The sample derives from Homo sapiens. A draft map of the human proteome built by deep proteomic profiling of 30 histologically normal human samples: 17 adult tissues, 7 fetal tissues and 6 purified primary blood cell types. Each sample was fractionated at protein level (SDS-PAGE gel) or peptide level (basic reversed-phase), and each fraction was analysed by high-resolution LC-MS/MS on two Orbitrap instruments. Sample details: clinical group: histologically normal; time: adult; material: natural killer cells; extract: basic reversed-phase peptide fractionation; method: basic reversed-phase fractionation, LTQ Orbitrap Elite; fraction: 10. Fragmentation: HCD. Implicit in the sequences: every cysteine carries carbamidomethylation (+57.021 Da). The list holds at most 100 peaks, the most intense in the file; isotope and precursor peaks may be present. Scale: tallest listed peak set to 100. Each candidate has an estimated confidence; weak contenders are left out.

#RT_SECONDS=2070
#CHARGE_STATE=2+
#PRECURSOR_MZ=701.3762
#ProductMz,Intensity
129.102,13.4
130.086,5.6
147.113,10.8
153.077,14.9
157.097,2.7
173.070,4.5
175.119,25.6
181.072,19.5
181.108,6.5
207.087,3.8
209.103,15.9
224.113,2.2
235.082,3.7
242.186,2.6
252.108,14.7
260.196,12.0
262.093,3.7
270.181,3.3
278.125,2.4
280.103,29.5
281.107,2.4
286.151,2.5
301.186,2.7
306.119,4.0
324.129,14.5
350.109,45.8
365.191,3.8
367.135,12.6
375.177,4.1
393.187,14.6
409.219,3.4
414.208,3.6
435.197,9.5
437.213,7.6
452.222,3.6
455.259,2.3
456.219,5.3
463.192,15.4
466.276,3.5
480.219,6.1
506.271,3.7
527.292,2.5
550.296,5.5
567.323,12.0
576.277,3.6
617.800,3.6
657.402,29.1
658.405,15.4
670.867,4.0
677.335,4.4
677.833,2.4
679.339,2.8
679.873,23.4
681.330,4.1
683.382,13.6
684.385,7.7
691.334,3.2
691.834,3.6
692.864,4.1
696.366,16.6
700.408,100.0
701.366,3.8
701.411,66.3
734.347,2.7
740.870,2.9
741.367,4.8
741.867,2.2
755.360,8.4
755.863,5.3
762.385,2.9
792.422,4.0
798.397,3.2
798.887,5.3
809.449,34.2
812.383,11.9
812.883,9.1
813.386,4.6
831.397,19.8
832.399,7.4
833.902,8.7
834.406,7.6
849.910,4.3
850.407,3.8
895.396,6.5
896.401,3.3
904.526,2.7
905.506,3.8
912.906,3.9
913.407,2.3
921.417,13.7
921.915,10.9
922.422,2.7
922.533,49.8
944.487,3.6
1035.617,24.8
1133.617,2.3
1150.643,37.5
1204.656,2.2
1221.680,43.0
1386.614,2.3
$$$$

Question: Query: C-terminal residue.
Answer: R = arginine.

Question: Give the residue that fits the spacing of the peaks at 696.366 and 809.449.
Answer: The spacing of 113.083 matches leucine or isoleucine (L/I), whose residue mass is 113.084.

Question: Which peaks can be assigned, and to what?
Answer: [(922.533, "y7"), (1221.680, "y10"), (1150.643, "y9"), (809.449, "y6"), (175.119, "y1"), (1035.617, "y8"), (181.072, "b1"), (696.366, "y5"), (153.077, "a1"), (252.108, "b2"), (367.135, "b3"), (567.323, "y4"), (480.219, "b4"), (550.296, "y4-NH3"), (692.864, "parent-NH3^2"), (792.422, "y6-NH3"), (905.506, "y7-NH3"), (452.222, "a4"), (466.276, "y3"), (679.339, "y5-NH3"), (904.526, "y7-H2O"), (1133.617, "y9-NH3"), (224.113, "a2"), (1204.656, "y10-NH3")]

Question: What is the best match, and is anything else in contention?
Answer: (carb)-HADILLETYKR
Match probability: 99%

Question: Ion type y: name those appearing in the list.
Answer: y1, y3, y4, y5, y6, y7, y8, y9 and y10.

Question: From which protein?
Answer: Receptor-type tyrosine-protein phosphatase C (PTPRC, P08575), residues 634 to 644.

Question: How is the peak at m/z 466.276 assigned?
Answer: m/z 466.276 is identified as y3, representing the last 3 residues (YKR), charge 1+.

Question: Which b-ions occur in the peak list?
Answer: b1, b2, b3 and b4.